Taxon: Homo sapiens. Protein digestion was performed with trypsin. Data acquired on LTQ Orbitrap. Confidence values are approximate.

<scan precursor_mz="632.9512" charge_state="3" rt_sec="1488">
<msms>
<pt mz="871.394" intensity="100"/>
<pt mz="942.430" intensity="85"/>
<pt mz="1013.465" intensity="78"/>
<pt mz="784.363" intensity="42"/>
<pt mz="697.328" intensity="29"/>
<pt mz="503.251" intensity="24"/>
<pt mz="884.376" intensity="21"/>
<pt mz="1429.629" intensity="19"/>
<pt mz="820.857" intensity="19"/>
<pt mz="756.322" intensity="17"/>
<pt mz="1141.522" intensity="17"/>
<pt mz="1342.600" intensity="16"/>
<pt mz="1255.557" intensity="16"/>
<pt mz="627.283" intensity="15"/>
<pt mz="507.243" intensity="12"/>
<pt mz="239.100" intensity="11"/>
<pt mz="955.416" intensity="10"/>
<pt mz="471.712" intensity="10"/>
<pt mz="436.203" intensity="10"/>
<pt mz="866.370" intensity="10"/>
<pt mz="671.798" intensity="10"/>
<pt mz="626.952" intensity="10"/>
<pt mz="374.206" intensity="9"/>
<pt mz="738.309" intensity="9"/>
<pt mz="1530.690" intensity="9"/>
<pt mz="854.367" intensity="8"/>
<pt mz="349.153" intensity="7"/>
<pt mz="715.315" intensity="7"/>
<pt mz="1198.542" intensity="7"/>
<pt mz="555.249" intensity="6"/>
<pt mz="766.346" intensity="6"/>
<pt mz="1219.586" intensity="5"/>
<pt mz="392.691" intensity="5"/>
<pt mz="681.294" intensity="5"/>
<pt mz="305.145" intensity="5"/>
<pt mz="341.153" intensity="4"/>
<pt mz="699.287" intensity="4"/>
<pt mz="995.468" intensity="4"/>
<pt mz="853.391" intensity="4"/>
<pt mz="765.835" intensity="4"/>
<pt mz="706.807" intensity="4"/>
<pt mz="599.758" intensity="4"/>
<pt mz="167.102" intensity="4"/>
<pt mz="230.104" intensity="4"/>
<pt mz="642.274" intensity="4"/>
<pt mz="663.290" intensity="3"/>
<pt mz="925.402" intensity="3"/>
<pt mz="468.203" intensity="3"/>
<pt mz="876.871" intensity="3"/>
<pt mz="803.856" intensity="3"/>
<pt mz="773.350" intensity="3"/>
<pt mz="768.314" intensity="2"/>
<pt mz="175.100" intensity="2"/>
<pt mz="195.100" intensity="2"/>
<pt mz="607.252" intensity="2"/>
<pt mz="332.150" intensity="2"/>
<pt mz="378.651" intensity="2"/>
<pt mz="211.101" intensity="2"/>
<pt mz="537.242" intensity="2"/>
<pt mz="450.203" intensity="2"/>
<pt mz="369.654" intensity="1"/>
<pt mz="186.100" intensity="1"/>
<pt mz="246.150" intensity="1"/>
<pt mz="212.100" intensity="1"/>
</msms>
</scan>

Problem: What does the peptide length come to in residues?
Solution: It contains 18 residues.

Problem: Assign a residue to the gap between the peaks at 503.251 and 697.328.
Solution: A residue mass of 194.080, that of histidine (H) with carbamidomethylation, matches the observed gap of 194.077.

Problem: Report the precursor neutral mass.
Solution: The calculation (m/z − 1.00728) × 3 returns 1895.832 Da.

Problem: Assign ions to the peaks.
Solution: 246.15 y2 | 341.15 b7-H2O^2+ | 349.15 b3-H2O | 369.65 b8-H2O^2+ | 374.21 y3 | 392.69 y6^2+ | 436.20 y7^2+ | 450.20 b4-H2O | 471.71 y8^2+ | 503.25 y4 | 507.24 y9^2+ | 537.24 b5-H2O | 555.25 b5 | 626.95 precursor-H2O^3+ | 627.28 precursor-NH3^3+ | 642.27 b6 | 663.29 y13-NH3^2+ | 671.80 y13^2+ | 681.29 b7-H2O | 697.33 y5 | 699.29 b7 | 706.81 y14-NH3^2+ | 715.32 y14^2+ | 738.31 b8-H2O | 756.32 b8 | 765.84 y15^2+ | 766.35 y6-H2O | 784.36 y6 | 820.86 y16-H2O^2+ | 853.39 y7-H2O | 854.37 y7-NH3 | 866.37 b9-H2O | 871.39 y7 | 884.38 b9 | 925.40 y8-NH3 | 942.43 y8 | 955.42 b10 | 995.47 y9-H2O | 1013.47 y9 | 1141.52 y10 | 1198.54 y11 | 1255.56 y12 | 1342.60 y13 | 1429.63 y14 | 1530.69 y15

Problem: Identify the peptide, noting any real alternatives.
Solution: HTQTSSGGQAASSH[Carbamidomethyl]EQAR 90%

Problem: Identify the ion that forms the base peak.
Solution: Peak at m/z 871.394, assigned y7: the last 7 residues (SSHEQAR), charge 1+.

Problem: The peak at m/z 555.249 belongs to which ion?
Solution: The peak at m/z 555.249 comes from b5, that is, the first 5 residues (HTQTS), charge 1+.